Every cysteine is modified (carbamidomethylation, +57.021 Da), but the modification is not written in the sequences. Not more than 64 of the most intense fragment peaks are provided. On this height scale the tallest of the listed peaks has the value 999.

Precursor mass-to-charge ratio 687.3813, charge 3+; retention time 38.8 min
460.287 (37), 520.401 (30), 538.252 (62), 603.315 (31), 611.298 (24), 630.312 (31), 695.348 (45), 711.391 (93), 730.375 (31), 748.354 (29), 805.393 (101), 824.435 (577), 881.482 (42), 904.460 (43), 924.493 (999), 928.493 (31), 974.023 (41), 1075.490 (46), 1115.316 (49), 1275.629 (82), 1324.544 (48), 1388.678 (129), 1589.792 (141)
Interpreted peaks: y12²⁺ = 711.391 | y14²⁺ = 824.435 | y8-H2O = 904.460 | y16²⁺ = 924.493 | y17²⁺ = 974.023
Shortlist: {"LVSLPEIRETGEYIAELK": "weak"}
Neutral mass: 2059.122 Da

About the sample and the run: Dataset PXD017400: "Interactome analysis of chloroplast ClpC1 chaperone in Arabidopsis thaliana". Organism: Arabidopsis thaliana. Conditions of this sample: material: rosette leaf, StrepTactin affinity eluate. Protein cleavage by trypsin. MS instrument: Q Exactive.